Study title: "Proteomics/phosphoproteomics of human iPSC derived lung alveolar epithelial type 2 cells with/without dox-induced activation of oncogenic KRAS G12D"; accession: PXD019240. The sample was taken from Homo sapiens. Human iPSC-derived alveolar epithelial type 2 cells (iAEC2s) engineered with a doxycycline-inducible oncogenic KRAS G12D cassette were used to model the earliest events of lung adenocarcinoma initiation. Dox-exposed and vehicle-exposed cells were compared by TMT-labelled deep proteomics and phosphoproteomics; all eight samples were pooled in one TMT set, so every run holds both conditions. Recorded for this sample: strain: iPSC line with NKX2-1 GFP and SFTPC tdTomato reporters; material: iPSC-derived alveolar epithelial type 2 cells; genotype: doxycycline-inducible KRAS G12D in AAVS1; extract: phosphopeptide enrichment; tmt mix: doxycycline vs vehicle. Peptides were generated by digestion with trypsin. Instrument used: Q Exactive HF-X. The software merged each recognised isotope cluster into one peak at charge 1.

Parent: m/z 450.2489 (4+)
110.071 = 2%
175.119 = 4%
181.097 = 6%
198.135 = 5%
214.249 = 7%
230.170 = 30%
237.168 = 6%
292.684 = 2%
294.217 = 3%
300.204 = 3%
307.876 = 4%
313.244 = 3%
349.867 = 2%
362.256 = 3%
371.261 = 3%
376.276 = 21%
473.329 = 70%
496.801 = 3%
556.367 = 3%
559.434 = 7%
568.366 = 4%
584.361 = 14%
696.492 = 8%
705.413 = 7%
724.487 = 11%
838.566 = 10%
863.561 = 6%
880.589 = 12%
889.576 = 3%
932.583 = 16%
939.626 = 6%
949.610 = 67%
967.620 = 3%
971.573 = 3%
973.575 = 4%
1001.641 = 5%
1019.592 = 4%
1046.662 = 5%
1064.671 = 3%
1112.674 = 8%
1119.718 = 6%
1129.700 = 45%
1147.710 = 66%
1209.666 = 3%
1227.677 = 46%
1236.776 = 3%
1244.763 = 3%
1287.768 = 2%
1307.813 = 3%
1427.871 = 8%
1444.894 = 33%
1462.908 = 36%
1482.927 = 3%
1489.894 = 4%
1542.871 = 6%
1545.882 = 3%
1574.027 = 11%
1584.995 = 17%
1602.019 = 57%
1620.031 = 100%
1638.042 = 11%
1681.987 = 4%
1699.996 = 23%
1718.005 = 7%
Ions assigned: 376.276 = y1 +K[TMT6plex] | 473.329 = y2 +P | 237.168 = y2²⁺ | 294.217 = b1²⁺ +[TMT6plex]-K[TMT6plex] | 724.487 = b2 +H | 880.589 = b3 +R | 349.867 = b4³⁺ +S[Phospho] | 556.367 = y3-H3PO4 | 863.561 = b3-NH3 | 949.610 = b4-H3PO4 | 1046.662 = b5-H3PO4 | 1227.677 = b6-H3PO4 | 559.434 = a1 | 696.492 = a2 | 110.071 = imm H | 230.170 = cleaved tag
Likeliest peptide: [TMT6plex]-K[TMT6plex]HRS[Phospho]PT[Phospho]PK[TMT6plex] (prob. 99%)
PTMs: a TMT 6/10/11-plex tag on the N-terminus, a TMT 6/10/11-plex tag on K1, phosphorylation on S4, phosphorylation on T6 and a TMT 6/10/11-plex tag on K8; Molecular formula: C65[13C]12H133N18[15N]3O23P2; Calculated mass: 1796.9672 Da; Bonds covered: 6 of 7; From protein: Serine/arginine repetitive matrix protein 2 (SRRM2, Q9UQ35); Position in protein: 228-235